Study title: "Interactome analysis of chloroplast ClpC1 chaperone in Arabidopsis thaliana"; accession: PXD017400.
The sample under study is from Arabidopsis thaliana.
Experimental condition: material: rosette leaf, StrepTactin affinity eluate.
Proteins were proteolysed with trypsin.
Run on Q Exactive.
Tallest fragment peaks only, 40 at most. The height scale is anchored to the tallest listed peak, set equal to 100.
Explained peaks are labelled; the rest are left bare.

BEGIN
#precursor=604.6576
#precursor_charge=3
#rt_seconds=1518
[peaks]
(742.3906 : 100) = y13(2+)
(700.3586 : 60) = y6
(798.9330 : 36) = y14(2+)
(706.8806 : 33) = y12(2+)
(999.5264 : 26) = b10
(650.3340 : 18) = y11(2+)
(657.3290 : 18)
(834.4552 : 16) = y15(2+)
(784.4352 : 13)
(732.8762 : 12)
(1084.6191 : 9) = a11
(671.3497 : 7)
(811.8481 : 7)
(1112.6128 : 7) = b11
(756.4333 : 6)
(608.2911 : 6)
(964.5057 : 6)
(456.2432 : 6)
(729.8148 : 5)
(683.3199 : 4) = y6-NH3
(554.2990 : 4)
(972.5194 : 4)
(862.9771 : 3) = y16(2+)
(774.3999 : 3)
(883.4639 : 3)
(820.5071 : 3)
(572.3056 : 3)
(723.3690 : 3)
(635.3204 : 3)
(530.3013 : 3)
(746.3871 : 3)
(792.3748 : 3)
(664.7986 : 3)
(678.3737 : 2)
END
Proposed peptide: SGAIALTRDNIPFSHGR (prob. 0.99)
Modified residues: none; Theoretical neutral mass: 1810.9438 Da; Mass error: +3.9 ppm; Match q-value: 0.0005; Taxon: Arabidopsis thaliana; Measured neutral mass: 1810.951 Da